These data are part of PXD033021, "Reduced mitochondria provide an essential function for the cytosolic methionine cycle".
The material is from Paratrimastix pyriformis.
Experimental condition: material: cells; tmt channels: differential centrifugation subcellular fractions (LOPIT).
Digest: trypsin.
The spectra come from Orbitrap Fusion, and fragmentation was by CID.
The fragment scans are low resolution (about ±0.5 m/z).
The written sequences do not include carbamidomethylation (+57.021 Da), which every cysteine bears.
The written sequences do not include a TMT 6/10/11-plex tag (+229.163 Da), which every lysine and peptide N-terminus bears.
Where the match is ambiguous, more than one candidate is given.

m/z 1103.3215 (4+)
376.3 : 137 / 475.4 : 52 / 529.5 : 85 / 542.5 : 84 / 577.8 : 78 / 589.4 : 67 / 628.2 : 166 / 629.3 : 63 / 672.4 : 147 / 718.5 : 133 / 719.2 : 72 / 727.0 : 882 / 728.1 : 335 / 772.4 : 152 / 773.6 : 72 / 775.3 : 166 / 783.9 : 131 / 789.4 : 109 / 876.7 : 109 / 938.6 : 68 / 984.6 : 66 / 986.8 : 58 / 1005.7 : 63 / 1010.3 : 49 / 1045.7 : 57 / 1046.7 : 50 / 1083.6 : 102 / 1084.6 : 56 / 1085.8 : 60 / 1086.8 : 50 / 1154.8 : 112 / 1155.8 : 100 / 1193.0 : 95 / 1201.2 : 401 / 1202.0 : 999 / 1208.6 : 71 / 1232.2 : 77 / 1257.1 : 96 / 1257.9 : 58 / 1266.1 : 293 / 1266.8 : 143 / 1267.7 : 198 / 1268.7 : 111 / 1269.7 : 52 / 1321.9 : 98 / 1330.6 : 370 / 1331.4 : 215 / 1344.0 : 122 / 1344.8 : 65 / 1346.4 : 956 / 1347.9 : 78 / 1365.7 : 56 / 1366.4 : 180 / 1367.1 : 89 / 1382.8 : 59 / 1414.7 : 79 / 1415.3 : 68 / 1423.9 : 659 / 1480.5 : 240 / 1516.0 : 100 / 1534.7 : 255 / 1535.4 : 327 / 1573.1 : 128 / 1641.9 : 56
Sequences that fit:
* WLVGSPDVALNAIDAEEPDVADYHFLPDTGALAENVK - firm
Modified residues: only the fixed ones
Formula: C194[13C]8H307N45[15N]2O63
Bonds covered: 17 of 36
Protein match: Intraflagellar transport protein 52 (PAPYR_10956, A0ABQ8UAJ7)
Residues: 259-295
Organism: Paratrimastix pyriformis
Precursor neutral mass: 4409.257 Da
Marked peaks: 376.3 = y1, 475.4 = y2, 529.5 = b2, 542.5 = b8^2, 589.4 = y3, 628.2 = b3, 629.3 = b3 iso1, 672.4 = y11^2, 718.5 = y4, 727.0 = b12^2, 772.4 = b5 or y5-NH3, 789.4 = y5, 876.7 = b15^2, 984.6 = b7, 1083.6 = b8, 1084.6 = b8 iso1, 1154.8 = b9, 1155.8 = b9 iso1, 1201.2 = y20^2, 1266.1 = y21^2, 1267.7 = b10, 1268.7 = b10 iso1, 1330.6 = y22^2, 1344.0 = y11, 1344.8 = y11 iso1, 1365.7 = y23^2, 1534.7 = b26^2